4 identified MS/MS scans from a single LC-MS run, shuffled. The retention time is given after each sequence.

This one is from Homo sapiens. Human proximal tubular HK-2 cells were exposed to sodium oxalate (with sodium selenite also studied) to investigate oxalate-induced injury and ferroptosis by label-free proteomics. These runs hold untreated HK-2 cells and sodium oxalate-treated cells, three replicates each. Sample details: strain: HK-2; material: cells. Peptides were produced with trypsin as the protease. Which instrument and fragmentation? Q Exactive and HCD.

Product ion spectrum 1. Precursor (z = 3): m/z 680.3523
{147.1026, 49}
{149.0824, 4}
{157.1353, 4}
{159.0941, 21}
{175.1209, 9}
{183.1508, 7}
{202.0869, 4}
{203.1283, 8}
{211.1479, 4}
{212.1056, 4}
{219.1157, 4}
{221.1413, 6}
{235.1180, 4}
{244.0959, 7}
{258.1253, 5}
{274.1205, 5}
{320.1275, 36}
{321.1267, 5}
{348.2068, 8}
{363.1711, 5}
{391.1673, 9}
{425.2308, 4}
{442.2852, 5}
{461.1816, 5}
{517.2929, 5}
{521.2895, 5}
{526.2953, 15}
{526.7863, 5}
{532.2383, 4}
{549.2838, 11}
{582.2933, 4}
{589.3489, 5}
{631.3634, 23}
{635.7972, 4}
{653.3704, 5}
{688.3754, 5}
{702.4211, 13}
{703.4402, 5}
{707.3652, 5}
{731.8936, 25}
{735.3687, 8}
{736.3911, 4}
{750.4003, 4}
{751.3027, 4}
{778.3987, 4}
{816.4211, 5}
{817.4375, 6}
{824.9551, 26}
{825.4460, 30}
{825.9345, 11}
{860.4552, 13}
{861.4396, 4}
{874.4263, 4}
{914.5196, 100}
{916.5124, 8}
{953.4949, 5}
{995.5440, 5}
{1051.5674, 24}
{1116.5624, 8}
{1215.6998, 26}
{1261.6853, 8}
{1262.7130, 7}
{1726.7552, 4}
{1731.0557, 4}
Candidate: GDFAWSNPLHPDIFPGLR, firm, 99%
What each peak is:
{147.1026, 49} "unknown"
{149.0824, 4} "unknown"
{157.1353, 4} "unknown"
{159.0941, 21} "imm W"
{175.1209, 9} "y1"
{183.1508, 7} "internal PL-CO"
{202.0869, 4} "unknown"
{203.1283, 8} "unknown"
{211.1479, 4} "internal PL"
{212.1056, 4} "internal NP"
{219.1157, 4} "internal FA"
{221.1413, 6} "unknown"
{235.1180, 4} "unknown"
{244.0959, 7} "unknown"
{258.1253, 5} "internal AW"
{274.1205, 5} "internal WS"
{320.1275, 36} "b3"
{321.1267, 5} "unknown"
{348.2068, 8} "internal PLH"
{363.1711, 5} "a4"
{391.1673, 9} "b4"
{425.2308, 4} "unknown"
{442.2852, 5} "y4"
{461.1816, 5} "unknown"
{517.2929, 5} "y9-H2O++"
{521.2895, 5} "unknown"
{526.2953, 15} "y9++"
{526.7863, 5} "unknown"
{532.2383, 4} "unknown"
{549.2838, 11} "unknown"
{582.2933, 4} "unknown"
{589.3489, 5} "y5"
{631.3634, 23} "y11++"
{635.7972, 4} "unknown"
{653.3704, 5} "unknown"
{688.3754, 5} "y12++"
{702.4211, 13} "y6"
{703.4402, 5} "unknown"
{707.3652, 5} "unknown"
{731.8936, 25} "y13++"
{735.3687, 8} "unknown"
{736.3911, 4} "unknown"
{750.4003, 4} "unknown"
{751.3027, 4} "unknown"
{778.3987, 4} "unknown"
{816.4211, 5} "y14-NH3++"
{817.4375, 6} "unknown"
{824.9551, 26} "y14++"
{825.4460, 30} "unknown"
{825.9345, 11} "unknown"
{860.4552, 13} "y15++"
{861.4396, 4} "unknown"
{874.4263, 4} "unknown"
{914.5196, 100} "y8"
{916.5124, 8} "unknown"
{953.4949, 5} "unknown"
{995.5440, 5} "unknown"
{1051.5674, 24} "y9"
{1116.5624, 8} "unknown"
{1215.6998, 26} "unknown"
{1261.6853, 8} "y11"
{1262.7130, 7} "unknown"
{1726.7552, 4} "unknown"
{1731.0557, 4} "unknown"
tR = 119.9 min

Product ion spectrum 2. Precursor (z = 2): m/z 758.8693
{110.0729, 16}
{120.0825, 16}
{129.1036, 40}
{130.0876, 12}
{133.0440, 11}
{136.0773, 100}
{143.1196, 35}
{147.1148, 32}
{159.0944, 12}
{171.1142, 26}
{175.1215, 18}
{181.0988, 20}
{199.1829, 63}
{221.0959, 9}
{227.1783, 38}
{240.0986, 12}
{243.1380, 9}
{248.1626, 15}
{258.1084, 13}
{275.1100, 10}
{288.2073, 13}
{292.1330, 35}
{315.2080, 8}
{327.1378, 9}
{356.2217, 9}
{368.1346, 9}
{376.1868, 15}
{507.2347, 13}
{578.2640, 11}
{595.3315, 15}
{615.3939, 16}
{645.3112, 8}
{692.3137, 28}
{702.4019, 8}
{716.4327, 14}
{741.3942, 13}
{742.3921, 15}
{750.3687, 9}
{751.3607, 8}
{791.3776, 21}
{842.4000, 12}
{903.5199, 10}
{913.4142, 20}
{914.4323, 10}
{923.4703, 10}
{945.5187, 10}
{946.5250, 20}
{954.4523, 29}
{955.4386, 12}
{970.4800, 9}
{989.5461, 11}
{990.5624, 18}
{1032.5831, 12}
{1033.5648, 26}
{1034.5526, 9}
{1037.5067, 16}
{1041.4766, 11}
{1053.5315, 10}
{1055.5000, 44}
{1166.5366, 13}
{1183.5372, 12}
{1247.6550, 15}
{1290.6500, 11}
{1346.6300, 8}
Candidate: AVYQTYVNAMNDK, firm, 99%
What each peak is:
{110.0729, 16} "unknown"
{120.0825, 16} "unknown"
{129.1036, 40} "y1-H2O"
{130.0876, 12} "y1-NH3"
{133.0440, 11} "unknown"
{136.0773, 100} "imm Y"
{143.1196, 35} "a2"
{147.1148, 32} "y1"
{159.0944, 12} "unknown"
{171.1142, 26} "b2"
{175.1215, 18} "unknown"
{181.0988, 20} "unknown"
{199.1829, 63} "unknown"
{221.0959, 9} "unknown"
{227.1783, 38} "unknown"
{240.0986, 12} "unknown"
{243.1380, 9} "unknown"
{248.1626, 15} "unknown"
{258.1084, 13} "unknown"
{275.1100, 10} "unknown"
{288.2073, 13} "unknown"
{292.1330, 35} "unknown"
{315.2080, 8} "unknown"
{327.1378, 9} "unknown"
{356.2217, 9} "unknown"
{368.1346, 9} "unknown"
{376.1868, 15} "y3"
{507.2347, 13} "y4"
{578.2640, 11} "y5"
{595.3315, 15} "unknown"
{615.3939, 16} "unknown"
{645.3112, 8} "unknown"
{692.3137, 28} "y6"
{702.4019, 8} "unknown"
{716.4327, 14} "unknown"
{741.3942, 13} "unknown"
{742.3921, 15} "unknown"
{750.3687, 9} "p-NH3++"
{751.3607, 8} "unknown"
{791.3776, 21} "y7"
{842.4000, 12} "unknown"
{903.5199, 10} "unknown"
{913.4142, 20} "unknown"
{914.4323, 10} "unknown"
{923.4703, 10} "unknown"
{945.5187, 10} "unknown"
{946.5250, 20} "unknown"
{954.4523, 29} "y8"
{955.4386, 12} "unknown"
{970.4800, 9} "unknown"
{989.5461, 11} "unknown"
{990.5624, 18} "unknown"
{1032.5831, 12} "unknown"
{1033.5648, 26} "unknown"
{1034.5526, 9} "unknown"
{1037.5067, 16} "unknown"
{1041.4766, 11} "unknown"
{1053.5315, 10} "unknown"
{1055.5000, 44} "y9"
{1166.5366, 13} "y10-NH3"
{1183.5372, 12} "y10"
{1247.6550, 15} "unknown"
{1290.6500, 11} "unknown"
{1346.6300, 8} "y11"
tR = 28.9 min

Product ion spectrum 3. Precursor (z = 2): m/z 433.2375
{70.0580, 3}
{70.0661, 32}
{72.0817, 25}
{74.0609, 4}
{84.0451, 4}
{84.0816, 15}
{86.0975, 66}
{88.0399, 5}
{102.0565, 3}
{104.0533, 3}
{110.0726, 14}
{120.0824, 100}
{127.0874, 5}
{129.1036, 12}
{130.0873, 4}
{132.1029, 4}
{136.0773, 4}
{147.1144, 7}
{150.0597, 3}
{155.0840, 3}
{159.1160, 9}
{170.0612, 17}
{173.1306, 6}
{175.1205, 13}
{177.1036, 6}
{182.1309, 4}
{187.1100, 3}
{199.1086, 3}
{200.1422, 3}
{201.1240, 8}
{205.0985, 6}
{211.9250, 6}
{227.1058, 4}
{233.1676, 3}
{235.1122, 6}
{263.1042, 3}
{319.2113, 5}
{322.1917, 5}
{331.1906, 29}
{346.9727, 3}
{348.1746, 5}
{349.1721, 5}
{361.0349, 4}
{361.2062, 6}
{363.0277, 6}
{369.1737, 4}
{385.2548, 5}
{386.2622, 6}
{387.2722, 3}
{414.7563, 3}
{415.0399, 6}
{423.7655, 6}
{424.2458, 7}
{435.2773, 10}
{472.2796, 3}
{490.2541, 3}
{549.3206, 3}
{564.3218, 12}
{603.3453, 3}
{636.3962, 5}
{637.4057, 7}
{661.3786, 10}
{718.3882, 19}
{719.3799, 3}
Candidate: FGPELFR, firm, 99%
What each peak is:
{70.0580, 3} "unknown"
{70.0661, 32} "imm P"
{72.0817, 25} "unknown"
{74.0609, 4} "unknown"
{84.0451, 4} "imm E-H2O"
{84.0816, 15} "unknown"
{86.0975, 66} "imm L/I"
{88.0399, 5} "unknown"
{102.0565, 3} "imm E"
{104.0533, 3} "unknown"
{110.0726, 14} "unknown"
{120.0824, 100} "imm F"
{127.0874, 5} "internal GP-CO"
{129.1036, 12} "unknown"
{130.0873, 4} "unknown"
{132.1029, 4} "unknown"
{136.0773, 4} "unknown"
{147.1144, 7} "unknown"
{150.0597, 3} "unknown"
{155.0840, 3} "internal GP"
{159.1160, 9} "unknown"
{170.0612, 17} "unknown"
{173.1306, 6} "unknown"
{175.1205, 13} "y1"
{177.1036, 6} "a2"
{182.1309, 4} "unknown"
{187.1100, 3} "unknown"
{199.1086, 3} "internal PE-CO"
{200.1422, 3} "unknown"
{201.1240, 8} "unknown"
{205.0985, 6} "b2"
{211.9250, 6} "unknown"
{227.1058, 4} "internal PE"
{233.1676, 3} "unknown"
{235.1122, 6} "unknown"
{263.1042, 3} "unknown"
{319.2113, 5} "unknown"
{322.1917, 5} "y2"
{331.1906, 29} "y5++"
{346.9727, 3} "unknown"
{348.1746, 5} "unknown"
{349.1721, 5} "unknown"
{361.0349, 4} "unknown"
{361.2062, 6} "unknown"
{363.0277, 6} "unknown"
{369.1737, 4} "unknown"
{385.2548, 5} "unknown"
{386.2622, 6} "unknown"
{387.2722, 3} "unknown"
{414.7563, 3} "unknown"
{415.0399, 6} "unknown"
{423.7655, 6} "unknown"
{424.2458, 7} "unknown"
{435.2773, 10} "y3"
{472.2796, 3} "unknown"
{490.2541, 3} "unknown"
{549.3206, 3} "unknown"
{564.3218, 12} "y4"
{603.3453, 3} "unknown"
{636.3962, 5} "unknown"
{637.4057, 7} "unknown"
{661.3786, 10} "y5"
{718.3882, 19} "y6"
{719.3799, 3} "unknown"
tR = 51.3 min

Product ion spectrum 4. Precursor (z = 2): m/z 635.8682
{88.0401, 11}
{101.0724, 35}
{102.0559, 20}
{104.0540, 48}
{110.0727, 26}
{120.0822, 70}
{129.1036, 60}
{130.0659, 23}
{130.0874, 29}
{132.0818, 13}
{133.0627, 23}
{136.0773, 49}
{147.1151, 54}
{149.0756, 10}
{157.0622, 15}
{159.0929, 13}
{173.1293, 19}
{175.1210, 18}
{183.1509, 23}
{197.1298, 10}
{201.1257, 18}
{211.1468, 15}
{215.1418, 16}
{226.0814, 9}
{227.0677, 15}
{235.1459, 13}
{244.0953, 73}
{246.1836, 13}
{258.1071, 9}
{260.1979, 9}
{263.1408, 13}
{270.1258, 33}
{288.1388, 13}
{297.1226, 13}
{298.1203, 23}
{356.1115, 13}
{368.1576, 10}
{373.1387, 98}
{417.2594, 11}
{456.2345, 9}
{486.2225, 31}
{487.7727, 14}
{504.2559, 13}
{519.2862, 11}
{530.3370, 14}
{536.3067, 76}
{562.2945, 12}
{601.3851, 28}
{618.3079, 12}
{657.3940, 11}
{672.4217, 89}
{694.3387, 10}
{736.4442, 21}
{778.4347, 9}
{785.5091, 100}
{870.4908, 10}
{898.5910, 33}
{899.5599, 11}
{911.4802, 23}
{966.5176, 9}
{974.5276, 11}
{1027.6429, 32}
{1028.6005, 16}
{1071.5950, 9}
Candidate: DQEIKQLQIR, firm, 99%
What each peak is:
{88.0401, 11} "a1"
{101.0724, 35} "imm Q"
{102.0559, 20} "imm E"
{104.0540, 48} "unknown"
{110.0727, 26} "unknown"
{120.0822, 70} "unknown"
{129.1036, 60} "unknown"
{130.0659, 23} "unknown"
{130.0874, 29} "unknown"
{132.0818, 13} "unknown"
{133.0627, 23} "unknown"
{136.0773, 49} "unknown"
{147.1151, 54} "unknown"
{149.0756, 10} "unknown"
{157.0622, 15} "unknown"
{159.0929, 13} "unknown"
{173.1293, 19} "unknown"
{175.1210, 18} "y1"
{183.1509, 23} "unknown"
{197.1298, 10} "unknown"
{201.1257, 18} "unknown"
{211.1468, 15} "unknown"
{215.1418, 16} "unknown"
{226.0814, 9} "b2-H2O"
{227.0677, 15} "b2-NH3"
{235.1459, 13} "unknown"
{244.0953, 73} "b2"
{246.1836, 13} "unknown"
{258.1071, 9} "unknown"
{260.1979, 9} "unknown"
{263.1408, 13} "unknown"
{270.1258, 33} "unknown"
{288.1388, 13} "unknown"
{297.1226, 13} "unknown"
{298.1203, 23} "unknown"
{356.1115, 13} "b3-NH3"
{368.1576, 10} "unknown"
{373.1387, 98} "b3"
{417.2594, 11} "unknown"
{456.2345, 9} "unknown"
{486.2225, 31} "b4"
{487.7727, 14} "unknown"
{504.2559, 13} "unknown"
{519.2862, 11} "unknown"
{530.3370, 14} "unknown"
{536.3067, 76} "unknown"
{562.2945, 12} "unknown"
{601.3851, 28} "unknown"
{618.3079, 12} "unknown"
{657.3940, 11} "unknown"
{672.4217, 89} "unknown"
{694.3387, 10} "unknown"
{736.4442, 21} "unknown"
{778.4347, 9} "unknown"
{785.5091, 100} "y6"
{870.4908, 10} "unknown"
{898.5910, 33} "y7"
{899.5599, 11} "unknown"
{911.4802, 23} "unknown"
{966.5176, 9} "unknown"
{974.5276, 11} "unknown"
{1027.6429, 32} "y8"
{1028.6005, 16} "unknown"
{1071.5950, 9} "unknown"
tR = 83.8 min